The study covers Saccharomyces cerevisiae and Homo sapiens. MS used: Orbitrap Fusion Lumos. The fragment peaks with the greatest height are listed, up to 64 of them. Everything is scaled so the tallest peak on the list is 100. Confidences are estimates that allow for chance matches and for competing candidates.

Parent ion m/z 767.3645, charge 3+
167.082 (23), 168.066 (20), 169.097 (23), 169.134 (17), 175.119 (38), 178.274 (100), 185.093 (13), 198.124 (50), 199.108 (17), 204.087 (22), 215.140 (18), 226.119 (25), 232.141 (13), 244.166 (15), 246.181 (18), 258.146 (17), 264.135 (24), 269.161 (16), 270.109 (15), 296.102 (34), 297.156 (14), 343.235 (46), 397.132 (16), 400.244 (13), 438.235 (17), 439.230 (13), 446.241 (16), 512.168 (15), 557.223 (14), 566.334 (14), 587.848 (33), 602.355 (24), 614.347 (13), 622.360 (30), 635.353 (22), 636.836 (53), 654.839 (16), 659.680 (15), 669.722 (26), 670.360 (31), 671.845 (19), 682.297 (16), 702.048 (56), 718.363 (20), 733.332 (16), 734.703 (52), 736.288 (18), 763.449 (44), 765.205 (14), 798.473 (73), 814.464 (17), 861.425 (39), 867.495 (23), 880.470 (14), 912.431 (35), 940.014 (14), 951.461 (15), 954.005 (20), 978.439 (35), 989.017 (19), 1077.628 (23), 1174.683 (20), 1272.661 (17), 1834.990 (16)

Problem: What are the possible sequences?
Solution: KS(ph)PSGPVKS(ph)PPLS(ph)PVGTTPVK - very strong

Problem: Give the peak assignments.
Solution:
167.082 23 ?
168.066 20 ?
169.097 23 ?
169.134 17 ?
175.119 38 ?
178.274 100 ?
185.093 13 ?
198.124 50 b2-H3PO4
199.108 17 ?
204.087 22 ?
215.140 18 ?
226.119 25 ?
232.141 13 ?
244.166 15 ?
246.181 18 y2
258.146 17 VGT internal
264.135 24 ?
269.161 16 ?
270.109 15 ?
296.102 34 b2
297.156 14 ?
343.235 46 y3
397.132 16 ?
400.244 13 ?
438.235 17 PSGPV internal
439.230 13 b5-H3PO4
446.241 16 ?
512.168 15 ?
557.223 14 ?
566.334 14 PSGPVK internal
587.848 33 y12-H3PO4++
602.355 24 y6
614.347 13 ?
622.360 30 ?
635.353 22 b7-H3PO4
636.836 53 y12++
654.839 16 ?
659.680 15 ?
669.722 26 ?
670.360 31 ?
671.845 19 ?
682.297 16 ?
702.048 56 ?
718.363 20 ?
733.332 16 b7
734.703 52 prec-H3PO4+++
736.288 18 ?
763.449 44 b8-H3PO4
765.205 14 ?
798.473 73 y8
814.464 17 ?
861.425 39 b8
867.495 23 y9-H3PO4
880.470 14 ?
912.431 35 ?
940.014 14 ?
951.461 15 ?
954.005 20 y19-H3PO4++
978.439 35 ?
989.017 19 ?
1077.628 23 y11-H3PO4
1174.683 20 y12-H3PO4
1272.661 17 y12
1834.990 16 ?

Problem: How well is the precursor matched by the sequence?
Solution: That is an error of +2.1 ppm, since the calculated m/z is 767.3629.